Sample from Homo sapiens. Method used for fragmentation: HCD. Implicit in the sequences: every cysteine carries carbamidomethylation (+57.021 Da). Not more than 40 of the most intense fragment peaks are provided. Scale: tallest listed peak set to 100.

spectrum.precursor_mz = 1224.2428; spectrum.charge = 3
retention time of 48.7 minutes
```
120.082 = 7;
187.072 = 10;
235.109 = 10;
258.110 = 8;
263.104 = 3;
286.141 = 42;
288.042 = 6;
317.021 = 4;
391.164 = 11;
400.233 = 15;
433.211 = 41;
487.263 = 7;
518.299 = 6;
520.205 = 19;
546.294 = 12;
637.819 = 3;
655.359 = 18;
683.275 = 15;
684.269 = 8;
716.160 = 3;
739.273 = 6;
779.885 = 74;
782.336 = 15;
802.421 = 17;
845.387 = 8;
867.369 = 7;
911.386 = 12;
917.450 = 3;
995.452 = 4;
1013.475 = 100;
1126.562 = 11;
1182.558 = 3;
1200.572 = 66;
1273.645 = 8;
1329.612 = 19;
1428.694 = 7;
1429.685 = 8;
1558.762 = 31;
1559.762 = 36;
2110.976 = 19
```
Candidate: EEMKQM(ox)EQKLIRDFQEYVEPGEDFPASPQR
Estimated probability: 0.60
Next best: EEM(ox)KQMEQKLIRDFQEYVEPGEDFPASPQR, probability 0.30
From protein: Cytoplasmic dynein 1 light intermediate chain 1 (DYNC1LI1, Q9Y6G9)
Residues: 181-210
What each peak is for the leading candidate: 120.082 -> F immonium, 391.164 -> internal DFQ, 400.233 -> y3, 487.263 -> y4, 520.205 -> internal DFQE, 655.359 -> y6, 802.421 -> y7, 917.450 -> y8, 1182.558 -> y11-H2O, 1200.572 -> y11, 1329.612 -> y12, 1428.694 -> y13, 2110.976 -> y18